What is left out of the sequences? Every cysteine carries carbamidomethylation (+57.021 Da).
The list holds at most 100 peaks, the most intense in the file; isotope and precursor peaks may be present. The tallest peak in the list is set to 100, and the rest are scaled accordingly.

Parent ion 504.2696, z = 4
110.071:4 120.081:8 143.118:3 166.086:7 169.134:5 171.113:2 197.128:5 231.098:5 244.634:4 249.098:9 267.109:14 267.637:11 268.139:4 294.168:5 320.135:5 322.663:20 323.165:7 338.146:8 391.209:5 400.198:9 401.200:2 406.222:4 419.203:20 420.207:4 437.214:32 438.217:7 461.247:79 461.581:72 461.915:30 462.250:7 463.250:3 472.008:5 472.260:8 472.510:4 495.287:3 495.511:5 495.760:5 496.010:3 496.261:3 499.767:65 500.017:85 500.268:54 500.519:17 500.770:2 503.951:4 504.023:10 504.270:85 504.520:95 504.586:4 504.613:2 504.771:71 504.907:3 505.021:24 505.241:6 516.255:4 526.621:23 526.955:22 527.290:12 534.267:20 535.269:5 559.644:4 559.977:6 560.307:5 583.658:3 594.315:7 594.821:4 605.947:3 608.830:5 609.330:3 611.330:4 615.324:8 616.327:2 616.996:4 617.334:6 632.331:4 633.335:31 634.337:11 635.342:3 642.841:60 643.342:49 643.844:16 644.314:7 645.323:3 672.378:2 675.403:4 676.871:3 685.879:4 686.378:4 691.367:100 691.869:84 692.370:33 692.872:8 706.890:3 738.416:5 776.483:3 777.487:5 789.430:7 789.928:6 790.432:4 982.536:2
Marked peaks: 166.086 (y1) | 400.198 (y3) | 644.314 (y5) | 322.663 (y5²⁺) | 594.315 (y9²⁺) | 642.841 (y10²⁺) | 691.367 (y11²⁺) | 461.247 (y11³⁺) | 789.430 (y13²⁺) | 526.621 (y13³⁺) | 559.644 (y14³⁺) | 472.008 (y16⁴⁺) | 267.109 (b2) | 338.146 (b3) | 437.214 (b4) | 534.267 (b5) | 267.637 (b5²⁺) | 633.335 (b6) | 685.879 (b12²⁺) | 616.996 (b16³⁺) | 249.098 (b2-H2O) | 320.135 (b3-H2O) | 419.203 (b4-H2O) | 516.255 (b5-H2O) | 615.324 (b6-H2O) | 608.830 (b11-NH3²⁺) | 676.871 (b12-H2O²⁺) | 499.767 (p-H2O⁴⁺) | 500.017 (p-NH3⁴⁺) | 504.270 (p⁴⁺) | 143.118 (int AV-CO) | 169.134 (int VP-CO) | 171.113 (int AV) | 197.128 (int VP) | 294.168 (int HR) | 738.416 (int PPHRLH) | 110.071 (immonium H) | 120.081 (immonium F) | 268.139 (b5²⁺ M+1) | 323.165 (y5²⁺ M+1) | 401.200 (y3 M+1) | 420.207 (b4-H2O M+1) | 438.217 (b4 M+1) | 461.581 (y11³⁺ M+1) | 461.915 (y11³⁺ M+2) | 462.250 (y11³⁺ M+3) | 472.260 (y16⁴⁺ M+1) | 472.510 (y16⁴⁺ M+2) | 500.268 (p-NH3⁴⁺ M+1) | 500.519 (p-NH3⁴⁺ M+2) | 500.770 (p-NH3⁴⁺ M+3) | 504.520 (p⁴⁺ M+1) | 504.771 (p⁴⁺ M+2) | 505.021 (p⁴⁺ M+3) | 526.955 (y13³⁺ M+1) | 527.290 (y13³⁺ M+2) | 535.269 (b5 M+1) | 559.977 (y14³⁺ M+1) | 560.307 (y14³⁺ M+2) | 594.821 (y9²⁺ M+1) | 609.330 (b11-NH3²⁺ M+1) | 616.327 (b6-H2O M+1) | 617.334 (b16³⁺ M+1) | 634.337 (b6 M+1) | 635.342 (b6 M+2) | 643.342 (y10²⁺ M+1) | 643.844 (y10²⁺ M+2) | 645.323 (y5 M+1) | 686.378 (b12²⁺ M+1) | 691.869 (y11²⁺ M+1) | 692.370 (y11²⁺ M+2) | 692.872 (y11²⁺ M+3) | 789.928 (y13²⁺ M+1) | 790.432 (y13²⁺ M+2)
Assignment: EHAVPVPPHRLHPFPHF
Confidence: 99%
Mods: none
Elemental formula: C97H136N28O20
Calculated mass: 2013.0486 Da
Precursor error: +0.4 ppm
Cleavages seen: 11 of 16
Precursor neutral mass: 2013.049 Da

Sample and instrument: The sample: run type: standard. MS2 fragmentation method: HCD. The sample consists of synthetic peptides.